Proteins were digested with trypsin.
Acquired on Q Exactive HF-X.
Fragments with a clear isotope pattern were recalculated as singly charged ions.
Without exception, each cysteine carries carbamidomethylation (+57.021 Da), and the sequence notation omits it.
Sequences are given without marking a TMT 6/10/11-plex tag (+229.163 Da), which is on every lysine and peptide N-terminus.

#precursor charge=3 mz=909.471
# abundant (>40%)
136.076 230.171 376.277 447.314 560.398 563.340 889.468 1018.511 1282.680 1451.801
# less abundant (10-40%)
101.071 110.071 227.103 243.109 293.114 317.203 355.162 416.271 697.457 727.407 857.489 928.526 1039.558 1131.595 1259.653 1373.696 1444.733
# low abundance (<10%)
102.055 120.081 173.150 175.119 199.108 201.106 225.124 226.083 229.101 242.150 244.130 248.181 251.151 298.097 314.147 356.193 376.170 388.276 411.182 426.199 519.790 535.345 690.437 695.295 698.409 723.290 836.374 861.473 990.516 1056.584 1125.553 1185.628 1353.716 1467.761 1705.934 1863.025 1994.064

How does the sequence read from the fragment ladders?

The precursor appears at m/z 909.471 with charge 3+; its neutral mass is 2725.391 Da.

y series, C-terminal end first, starting from the mass of water plus a proton (19.018):
y1 376.277: +357.259 = K(+229.16)
y2 447.314: +71.037 = A
y3 560.398: +113.084 = L/I
y4 697.457: +137.059 = H
y5 857.489: +160.032 = C(+57.02)
y6 928.526: +71.037 = A
y7 1056.584: +128.058 = Q
y8 1185.628: +129.044 = E
y9 1282.680: +97.052 = P
y10 1353.716: +71.036 = A
y11 1467.761: +114.045 = N
From the last y ion to the intact peptide (MH+): 1258.64 = a gap, left open

b series (read from the N-terminus; start 1.007, a proton):
b1 317.203: +316.196 = S with the terminal +229.16
b2 416.271: +99.068 = V
b3 563.340: +147.069 = F
b5 889.468: +326.128 = a mass that would fit Y + Y
b6 1018.511: +129.043 = E
b7 1131.595: +113.084 = L/I
b8 1259.653: +128.058 = Q
b9 1373.696: +114.043 = N
b10 1444.733: +71.037 = A

What the steps support is SVF[gap 326.128]ELQNAPEQACHLAK; they leave the rest open. L = Leu or Ile.

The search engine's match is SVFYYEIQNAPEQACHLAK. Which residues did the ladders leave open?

- YY: calculated 326.127, observed 326.128
Its calculated mass is 2725.394 Da, and the precursor gives 2725.391.

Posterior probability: 99%
Ion assignments: 376.277 [y1], 447.314 [y2], 560.398 [y3], 697.457 [y4], 857.489 [y5], 928.526 [y6], 1056.584 [y7], 1185.628 [y8], 1282.680 [y9], 1353.716 [y10], 1467.761 [y11], 317.203 [b1], 416.271 [b2], 563.340 [b3], 889.468 [b5], 1018.511 [b6], 1131.595 [b7], 1259.653 [b8], 1373.696 [b9], 1444.733 [b10], 1039.558 [y7-NH3], 388.276 [a2], 535.345 [a3], 861.473 [a5], 990.516 [a6], 199.108 [int PE-CO], 227.103 [int PE], 242.150 [int IQ], 243.109 [int QN], 251.151 [int HL], 293.114 [int YE], 298.097 [int CH], 314.147 [int QNA], 355.162 [int PEQ], 356.193 [int IQN], 411.182 [int CHL], 426.199 [int APEQ], 723.290 [int PEQACH], 101.071 [imm(Q)], 102.055 [imm(E)], 110.071 [imm(H)], 120.081 [imm(F)], 136.076 [imm(Y)], 230.171 [tag ion]